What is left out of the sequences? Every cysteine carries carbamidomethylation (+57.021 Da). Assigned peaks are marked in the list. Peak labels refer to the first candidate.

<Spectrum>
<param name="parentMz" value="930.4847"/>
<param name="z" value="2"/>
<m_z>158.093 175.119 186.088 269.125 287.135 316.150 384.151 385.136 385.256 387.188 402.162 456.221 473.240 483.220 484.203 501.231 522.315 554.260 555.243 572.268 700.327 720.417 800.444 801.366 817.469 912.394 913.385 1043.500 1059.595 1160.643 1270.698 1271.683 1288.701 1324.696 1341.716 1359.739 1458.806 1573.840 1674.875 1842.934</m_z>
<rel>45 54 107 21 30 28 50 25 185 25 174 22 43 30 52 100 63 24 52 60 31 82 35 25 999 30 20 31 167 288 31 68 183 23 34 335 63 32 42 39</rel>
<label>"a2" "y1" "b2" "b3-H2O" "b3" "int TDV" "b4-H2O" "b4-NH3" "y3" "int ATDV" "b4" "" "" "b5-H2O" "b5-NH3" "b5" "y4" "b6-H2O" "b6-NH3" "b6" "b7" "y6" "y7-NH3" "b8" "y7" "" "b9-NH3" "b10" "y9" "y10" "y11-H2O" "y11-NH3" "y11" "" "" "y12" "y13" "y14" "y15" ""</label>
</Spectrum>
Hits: {"NATDVAQTELPPTHPIR": "99%"}
Formula: C80H130N24O27
Theoretical neutral mass: 1858.9537 Da
Bonds covered: 12 of 16
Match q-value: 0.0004
Source protein: 14-3-3 domain-containing protein (SMACR_00625, A0A8S8ZRF9)
Organism: Sordaria macrospora

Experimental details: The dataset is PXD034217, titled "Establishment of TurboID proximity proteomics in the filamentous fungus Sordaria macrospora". This sample is of Sordaria macrospora origin. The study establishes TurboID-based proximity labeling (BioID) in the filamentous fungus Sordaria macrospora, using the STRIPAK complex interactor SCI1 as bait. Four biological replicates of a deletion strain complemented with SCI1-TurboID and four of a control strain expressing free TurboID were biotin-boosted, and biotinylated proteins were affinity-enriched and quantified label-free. Experimental condition: material: mycelium; medium: Sordaria Westergaard's medium with 50 nM biotin and 40 mg/L arginine; time: 4 days growth; treatment: biotin boost 10 µM, 30 min; extract: biotin affinity purification (Strep-Tactin). Digestion enzyme: trypsin. For these measurements the instrument was Q Exactive HF. Processing: isotope clusters collapsed and converted to charge 1; other peaks left as measured.